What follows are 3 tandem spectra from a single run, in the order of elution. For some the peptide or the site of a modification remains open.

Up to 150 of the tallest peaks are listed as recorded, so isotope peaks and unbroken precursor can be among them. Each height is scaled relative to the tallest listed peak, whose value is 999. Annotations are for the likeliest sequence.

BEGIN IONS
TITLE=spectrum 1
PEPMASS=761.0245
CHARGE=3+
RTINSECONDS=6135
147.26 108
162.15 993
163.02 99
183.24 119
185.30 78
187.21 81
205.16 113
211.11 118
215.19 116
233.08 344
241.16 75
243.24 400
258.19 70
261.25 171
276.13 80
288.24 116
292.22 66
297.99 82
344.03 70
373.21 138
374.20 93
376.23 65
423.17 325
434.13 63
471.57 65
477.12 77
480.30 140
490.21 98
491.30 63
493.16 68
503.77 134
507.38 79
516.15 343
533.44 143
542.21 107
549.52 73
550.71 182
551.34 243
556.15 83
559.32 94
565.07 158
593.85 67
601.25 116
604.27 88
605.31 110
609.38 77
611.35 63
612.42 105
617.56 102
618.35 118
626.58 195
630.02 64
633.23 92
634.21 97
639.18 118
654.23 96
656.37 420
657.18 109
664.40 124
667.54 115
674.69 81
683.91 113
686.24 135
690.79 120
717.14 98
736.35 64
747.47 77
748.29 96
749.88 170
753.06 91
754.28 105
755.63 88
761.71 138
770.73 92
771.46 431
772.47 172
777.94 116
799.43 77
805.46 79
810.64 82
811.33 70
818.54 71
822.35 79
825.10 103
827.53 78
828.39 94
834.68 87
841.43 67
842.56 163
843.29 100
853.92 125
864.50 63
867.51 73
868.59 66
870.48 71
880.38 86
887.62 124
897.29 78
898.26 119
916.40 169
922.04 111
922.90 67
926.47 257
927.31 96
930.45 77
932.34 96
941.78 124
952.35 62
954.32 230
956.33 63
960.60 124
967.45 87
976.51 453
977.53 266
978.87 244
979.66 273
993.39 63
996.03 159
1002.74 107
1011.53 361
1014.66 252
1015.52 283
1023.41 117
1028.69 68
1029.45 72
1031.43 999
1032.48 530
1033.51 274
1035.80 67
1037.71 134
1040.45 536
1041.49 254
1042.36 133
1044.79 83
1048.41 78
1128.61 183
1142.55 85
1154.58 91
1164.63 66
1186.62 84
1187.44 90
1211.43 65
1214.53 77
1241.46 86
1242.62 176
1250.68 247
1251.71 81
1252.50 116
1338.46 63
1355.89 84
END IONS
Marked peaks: {"147.26": "y1", "162.15": "a1", "233.08": "a2", "243.24": "b2-H2O", "258.19": "y2-H2O", "261.25": "b2", "376.23": "b3", "423.17": "y3", "477.12": "b4", "516.15": "b8²⁺", "551.34": "y4", "565.07": "b9²⁺", "633.23": "b5", "664.40": "y5", "811.33": "y6", "825.10": "y13²⁺", "916.40": "b7", "926.47": "y7", "927.31": "y7 13C", "1031.43": "b8", "1032.48": "b8 13C", "1040.45": "y8", "1041.49": "y8 13C", "1128.61": "b9", "1250.68": "y10", "1251.71": "y10 13C"}
Top candidate: (+42.01)-FADTRPWDPLNDM(+15.99)IQFEK (confidence 80%)

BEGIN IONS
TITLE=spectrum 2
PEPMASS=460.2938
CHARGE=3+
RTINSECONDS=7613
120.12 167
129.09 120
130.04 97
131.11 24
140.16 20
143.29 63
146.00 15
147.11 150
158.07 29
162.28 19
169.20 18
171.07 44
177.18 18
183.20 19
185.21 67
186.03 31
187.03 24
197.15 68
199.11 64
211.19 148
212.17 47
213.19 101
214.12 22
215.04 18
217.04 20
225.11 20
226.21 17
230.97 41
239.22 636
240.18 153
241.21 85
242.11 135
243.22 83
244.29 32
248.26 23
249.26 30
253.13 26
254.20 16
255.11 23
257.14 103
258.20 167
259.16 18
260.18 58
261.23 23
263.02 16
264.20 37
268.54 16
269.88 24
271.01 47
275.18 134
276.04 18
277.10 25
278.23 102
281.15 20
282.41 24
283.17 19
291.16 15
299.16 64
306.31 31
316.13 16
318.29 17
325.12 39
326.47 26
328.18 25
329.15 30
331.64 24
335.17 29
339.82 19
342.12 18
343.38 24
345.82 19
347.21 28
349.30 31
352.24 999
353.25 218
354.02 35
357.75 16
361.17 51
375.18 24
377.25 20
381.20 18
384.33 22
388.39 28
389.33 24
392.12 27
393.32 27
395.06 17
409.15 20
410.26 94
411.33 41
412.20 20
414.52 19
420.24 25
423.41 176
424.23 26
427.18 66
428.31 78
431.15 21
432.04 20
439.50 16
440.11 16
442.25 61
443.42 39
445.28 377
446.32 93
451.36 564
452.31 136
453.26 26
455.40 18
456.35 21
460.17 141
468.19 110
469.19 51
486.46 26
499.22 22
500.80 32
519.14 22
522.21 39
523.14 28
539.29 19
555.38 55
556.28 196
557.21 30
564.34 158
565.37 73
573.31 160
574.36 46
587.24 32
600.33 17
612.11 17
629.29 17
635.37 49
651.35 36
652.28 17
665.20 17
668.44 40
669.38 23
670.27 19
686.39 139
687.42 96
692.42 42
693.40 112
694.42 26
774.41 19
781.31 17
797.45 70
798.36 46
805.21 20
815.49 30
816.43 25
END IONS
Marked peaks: {"120.12": "b2²⁺", "129.09": "y1-H2O", "147.11": "y1", "211.19": "a2", "239.22": "b2", "257.14": "y2-H2O", "258.20": "y2-NH3", "275.18": "y2", "352.24": "b3", "353.25": "b3 13C", "445.28": "y4", "446.32": "y4 13C", "451.36": "b4", "452.31": "b4 13C", "556.28": "y5-NH3", "557.21": "y5-NH3 13C", "564.34": "b5", "565.37": "b5 13C", "573.31": "y5", "574.36": "y5 13C", "686.39": "y6", "693.40": "b6", "694.42": "b6 13C", "815.49": "y7"}
Top candidate: (+26.02)-VLLVLELQGLQK (confidence 90%)
Bonds covered: 9 of 11
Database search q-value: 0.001
Order taken from the database: V1-L2, G9-L10

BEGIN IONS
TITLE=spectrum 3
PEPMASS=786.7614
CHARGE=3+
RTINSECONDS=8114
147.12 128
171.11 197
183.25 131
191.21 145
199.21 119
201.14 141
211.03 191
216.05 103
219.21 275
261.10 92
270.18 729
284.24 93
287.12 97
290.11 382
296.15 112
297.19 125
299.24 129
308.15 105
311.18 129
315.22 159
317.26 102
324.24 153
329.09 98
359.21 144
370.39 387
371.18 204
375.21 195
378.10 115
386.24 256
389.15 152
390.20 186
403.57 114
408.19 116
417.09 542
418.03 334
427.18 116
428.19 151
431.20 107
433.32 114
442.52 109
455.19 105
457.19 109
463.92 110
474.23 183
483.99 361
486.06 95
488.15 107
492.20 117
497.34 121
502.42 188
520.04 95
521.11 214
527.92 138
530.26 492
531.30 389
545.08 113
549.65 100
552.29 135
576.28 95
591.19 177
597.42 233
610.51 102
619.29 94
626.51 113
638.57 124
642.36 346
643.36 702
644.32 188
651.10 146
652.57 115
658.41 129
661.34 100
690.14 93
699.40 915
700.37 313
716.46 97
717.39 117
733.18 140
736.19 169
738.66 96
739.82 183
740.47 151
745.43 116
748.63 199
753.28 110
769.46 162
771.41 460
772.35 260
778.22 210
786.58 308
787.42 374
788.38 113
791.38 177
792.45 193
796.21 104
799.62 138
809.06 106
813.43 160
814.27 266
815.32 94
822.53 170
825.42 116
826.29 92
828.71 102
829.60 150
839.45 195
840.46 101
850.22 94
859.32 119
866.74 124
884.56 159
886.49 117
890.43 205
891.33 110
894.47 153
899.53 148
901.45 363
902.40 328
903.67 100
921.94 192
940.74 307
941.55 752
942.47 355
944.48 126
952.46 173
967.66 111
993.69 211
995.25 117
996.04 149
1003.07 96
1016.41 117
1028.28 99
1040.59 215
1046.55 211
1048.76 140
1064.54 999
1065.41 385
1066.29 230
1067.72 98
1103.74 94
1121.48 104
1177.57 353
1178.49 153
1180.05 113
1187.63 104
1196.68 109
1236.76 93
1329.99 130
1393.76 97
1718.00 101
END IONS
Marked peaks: {"171.11": "a2", "270.18": "b3", "359.21": "y3", "417.09": "b4", "483.99": "b9²⁺", "530.26": "b5", "642.36": "y6", "643.36": "b6", "644.32": "b6 13C", "699.40": "y7", "700.37": "y7 13C", "740.47": "b7", "753.28": "y14²⁺", "901.45": "y9", "1064.54": "y10", "1065.41": "y10 13C", "1177.57": "y11", "1178.49": "y11 13C"}
Top candidate: (+26.02)-TAAFLLPILSQIYSDGPGEALR (confidence 90%)
Bonds covered: 13 of 21
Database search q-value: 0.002
Protein match: ATP-dependent RNA helicase DDX3X (DDX3X, O00571)
Order taken from the database: T1-A3, S10-Q11, S14-D15, P17-E19, A20-R22

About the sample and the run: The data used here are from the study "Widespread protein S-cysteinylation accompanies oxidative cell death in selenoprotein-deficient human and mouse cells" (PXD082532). The study covers Homo sapiens and Mus musculus. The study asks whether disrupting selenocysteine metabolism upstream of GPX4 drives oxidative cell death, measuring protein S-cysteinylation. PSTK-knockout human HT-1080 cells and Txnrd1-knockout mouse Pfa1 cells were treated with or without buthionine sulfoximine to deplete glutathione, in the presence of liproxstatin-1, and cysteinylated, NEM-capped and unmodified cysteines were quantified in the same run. Experimental condition: extract: in-gel tryptic digest. Digest: trypsin. Mass spectrometer: Orbitrap Fusion Lumos. Fragmentation method: HCD. Low-resolution MS/MS; allow 0.5 m/z on fragment masses.